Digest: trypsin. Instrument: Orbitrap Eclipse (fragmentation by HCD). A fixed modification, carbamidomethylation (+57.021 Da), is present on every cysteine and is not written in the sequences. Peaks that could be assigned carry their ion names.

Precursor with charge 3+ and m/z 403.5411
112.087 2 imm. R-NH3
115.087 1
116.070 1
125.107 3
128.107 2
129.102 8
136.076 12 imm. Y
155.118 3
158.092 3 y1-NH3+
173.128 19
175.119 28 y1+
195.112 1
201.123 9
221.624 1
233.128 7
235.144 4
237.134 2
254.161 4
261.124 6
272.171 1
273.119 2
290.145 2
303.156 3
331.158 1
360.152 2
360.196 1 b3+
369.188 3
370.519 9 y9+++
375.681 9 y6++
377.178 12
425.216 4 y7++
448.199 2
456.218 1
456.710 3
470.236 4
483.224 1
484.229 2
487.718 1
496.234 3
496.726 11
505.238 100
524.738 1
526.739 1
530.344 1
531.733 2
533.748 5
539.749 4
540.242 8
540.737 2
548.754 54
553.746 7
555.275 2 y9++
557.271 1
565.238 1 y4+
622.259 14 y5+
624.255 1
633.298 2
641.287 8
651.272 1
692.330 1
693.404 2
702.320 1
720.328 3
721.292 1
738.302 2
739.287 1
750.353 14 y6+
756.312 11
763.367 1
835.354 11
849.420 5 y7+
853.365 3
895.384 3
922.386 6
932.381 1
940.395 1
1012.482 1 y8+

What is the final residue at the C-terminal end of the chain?
Arginine, symbol R.

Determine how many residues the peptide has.
10 residues in total.

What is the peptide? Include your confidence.
- VPYVKGCTER (secure)
Likely also present: LSPRDTYSDR (3+, m/z 403.87): 201.12 -> b2+; 290.15 -> y2+; 377.18 -> y3+; 540.24 -> y4+; 641.29 -> y5+; 756.31 -> y6+